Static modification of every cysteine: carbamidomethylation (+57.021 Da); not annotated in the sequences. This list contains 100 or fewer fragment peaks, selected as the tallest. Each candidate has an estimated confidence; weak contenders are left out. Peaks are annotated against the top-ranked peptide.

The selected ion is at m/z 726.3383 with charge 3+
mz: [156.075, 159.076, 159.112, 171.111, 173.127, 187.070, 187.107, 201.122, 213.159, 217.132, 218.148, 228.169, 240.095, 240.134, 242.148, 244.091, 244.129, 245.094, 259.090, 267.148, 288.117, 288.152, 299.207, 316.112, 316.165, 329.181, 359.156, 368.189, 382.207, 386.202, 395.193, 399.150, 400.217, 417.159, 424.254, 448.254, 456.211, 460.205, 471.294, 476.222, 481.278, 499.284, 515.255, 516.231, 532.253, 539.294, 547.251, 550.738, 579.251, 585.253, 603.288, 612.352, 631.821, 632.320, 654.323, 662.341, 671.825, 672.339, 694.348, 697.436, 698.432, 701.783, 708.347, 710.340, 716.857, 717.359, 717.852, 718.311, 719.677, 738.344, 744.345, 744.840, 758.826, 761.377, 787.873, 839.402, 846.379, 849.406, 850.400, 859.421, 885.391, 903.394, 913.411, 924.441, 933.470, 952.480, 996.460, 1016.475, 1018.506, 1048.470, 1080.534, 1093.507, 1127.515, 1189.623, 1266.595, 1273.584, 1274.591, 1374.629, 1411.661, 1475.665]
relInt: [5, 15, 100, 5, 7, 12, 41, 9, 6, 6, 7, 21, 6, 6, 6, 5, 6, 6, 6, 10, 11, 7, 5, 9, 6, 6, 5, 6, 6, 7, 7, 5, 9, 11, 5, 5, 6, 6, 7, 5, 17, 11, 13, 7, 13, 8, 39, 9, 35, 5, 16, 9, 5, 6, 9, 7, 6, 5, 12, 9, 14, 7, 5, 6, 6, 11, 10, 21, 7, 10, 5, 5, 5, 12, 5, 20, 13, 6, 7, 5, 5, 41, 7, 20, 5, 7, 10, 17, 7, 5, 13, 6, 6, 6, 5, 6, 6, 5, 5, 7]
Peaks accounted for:
- y3, 395.19
- y4, 532.25
- y5, 603.29
- y6, 718.31
- y8, 846.38
- y9, 903.39
- y10, 1016.48
- y12, 1273.58
- y13, 1374.63
- y14, 1475.67
- y14^2, 738.34
- y15^2, 787.87
- b2, 187.11
- b3, 288.15
- b12, 1274.59
- y5-CH4SO, 539.29
- y9-H2O, 885.39
- y10-CH4SO, 952.48
- y11-CH4SO, 1080.53
- y11-NH3, 1127.52
- b5-H2O, 456.21
- b6-H2O, 585.25
- a2, 159.11
- int(GAD), 244.09
- int(TGE), 288.12
- int(GEE), 316.11
- int(TEQ), 359.16
- int(TGEE), 417.16
- int(TTEQ), 460.21
Likeliest peptide: SVTGEEVTTEQLGGADAHM[+15.9949]TK, 0.99
Intensity explained: 40%; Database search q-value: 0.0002

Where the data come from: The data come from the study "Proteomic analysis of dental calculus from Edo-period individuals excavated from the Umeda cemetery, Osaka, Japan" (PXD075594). Calculus (<10 mg) decalcified with EDTA (Tryps-IN protocol); EDTA supernatant and washed pellet fractions digested with trypsin and Lys-C, C18 StageTip cleanup; LC-MS/MS on Orbitrap Q Exactive Plus. Recorded for this sample: organism: Homo sapiens; material: dental calculus (archaeological). Digestion was done with trypsin. Which instrument and fragmentation? Q Exactive Plus and HCD.